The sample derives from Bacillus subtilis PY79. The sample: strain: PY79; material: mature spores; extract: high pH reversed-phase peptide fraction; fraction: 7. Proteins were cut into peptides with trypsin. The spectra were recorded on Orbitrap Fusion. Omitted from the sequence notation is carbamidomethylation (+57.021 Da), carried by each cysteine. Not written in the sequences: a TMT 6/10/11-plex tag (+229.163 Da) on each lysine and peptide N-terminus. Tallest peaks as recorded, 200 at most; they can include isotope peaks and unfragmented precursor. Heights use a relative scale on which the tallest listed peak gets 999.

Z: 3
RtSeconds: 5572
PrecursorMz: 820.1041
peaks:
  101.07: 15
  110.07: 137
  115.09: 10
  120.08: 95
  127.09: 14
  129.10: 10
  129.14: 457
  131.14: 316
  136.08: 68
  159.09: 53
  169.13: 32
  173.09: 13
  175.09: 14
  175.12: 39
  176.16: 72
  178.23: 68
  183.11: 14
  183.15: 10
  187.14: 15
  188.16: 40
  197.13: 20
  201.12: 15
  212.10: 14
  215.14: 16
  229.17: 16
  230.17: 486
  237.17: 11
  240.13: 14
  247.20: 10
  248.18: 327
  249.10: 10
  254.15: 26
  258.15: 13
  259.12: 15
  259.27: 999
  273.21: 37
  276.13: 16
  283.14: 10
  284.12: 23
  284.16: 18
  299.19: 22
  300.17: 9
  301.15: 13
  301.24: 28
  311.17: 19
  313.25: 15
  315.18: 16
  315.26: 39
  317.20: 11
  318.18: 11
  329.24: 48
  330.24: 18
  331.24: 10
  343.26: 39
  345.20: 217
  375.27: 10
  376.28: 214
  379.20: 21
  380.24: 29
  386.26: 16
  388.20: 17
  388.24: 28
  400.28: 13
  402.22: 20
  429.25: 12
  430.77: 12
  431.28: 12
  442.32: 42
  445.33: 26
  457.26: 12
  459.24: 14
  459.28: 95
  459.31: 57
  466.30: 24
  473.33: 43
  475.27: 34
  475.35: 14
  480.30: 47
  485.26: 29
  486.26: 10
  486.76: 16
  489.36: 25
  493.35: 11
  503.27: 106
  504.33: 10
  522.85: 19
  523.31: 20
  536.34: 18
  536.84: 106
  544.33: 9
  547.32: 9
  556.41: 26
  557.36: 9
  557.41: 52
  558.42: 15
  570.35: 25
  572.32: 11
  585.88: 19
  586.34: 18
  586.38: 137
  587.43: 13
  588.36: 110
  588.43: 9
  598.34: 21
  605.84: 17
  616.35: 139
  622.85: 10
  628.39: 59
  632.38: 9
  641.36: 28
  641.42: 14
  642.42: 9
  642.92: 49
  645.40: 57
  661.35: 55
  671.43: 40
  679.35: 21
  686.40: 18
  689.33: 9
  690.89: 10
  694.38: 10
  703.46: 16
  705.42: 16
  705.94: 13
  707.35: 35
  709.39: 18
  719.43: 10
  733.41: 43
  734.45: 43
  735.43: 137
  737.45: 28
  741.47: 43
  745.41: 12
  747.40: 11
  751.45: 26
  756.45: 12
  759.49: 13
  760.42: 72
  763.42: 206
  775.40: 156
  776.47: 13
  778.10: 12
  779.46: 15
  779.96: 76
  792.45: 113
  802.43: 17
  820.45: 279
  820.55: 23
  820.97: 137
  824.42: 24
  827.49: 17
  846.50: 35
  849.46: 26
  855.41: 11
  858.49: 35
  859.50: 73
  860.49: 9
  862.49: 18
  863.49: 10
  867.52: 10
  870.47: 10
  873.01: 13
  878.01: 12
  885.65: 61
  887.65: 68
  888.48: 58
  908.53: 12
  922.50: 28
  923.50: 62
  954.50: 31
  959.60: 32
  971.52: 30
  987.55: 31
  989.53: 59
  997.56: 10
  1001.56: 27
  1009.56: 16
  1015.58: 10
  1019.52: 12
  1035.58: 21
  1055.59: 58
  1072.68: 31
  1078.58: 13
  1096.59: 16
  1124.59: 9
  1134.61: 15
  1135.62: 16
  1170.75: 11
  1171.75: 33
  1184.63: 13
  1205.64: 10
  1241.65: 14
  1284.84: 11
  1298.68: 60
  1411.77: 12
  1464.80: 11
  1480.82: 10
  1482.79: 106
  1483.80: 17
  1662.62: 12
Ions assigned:
230.17 → intact tag
129.14 → reporter ion
131.14 → reporter ion
376.28 → y1
775.40 → b5
459.28 → b3
120.08 → imm F
760.42 → y4-CH4SO
989.53 → b7
888.48 → b6
459.31 → y2-CH4SO
645.40 → y3-CH4SO
661.35 → b4
159.09 → imm W
987.55 → y6-CH4SO
971.52 → b7-H2O
388.24 → b2
824.42 → y4
523.31 → y2
709.39 → y3
101.07 → imm Q
431.28 → a3
747.40 → a5
317.20 → b1
870.47 → b6-H2O
860.49 → a6
Rank 1: SAAW[Oxidation]NITLSAFQVDWM[Oxidation]K - 40%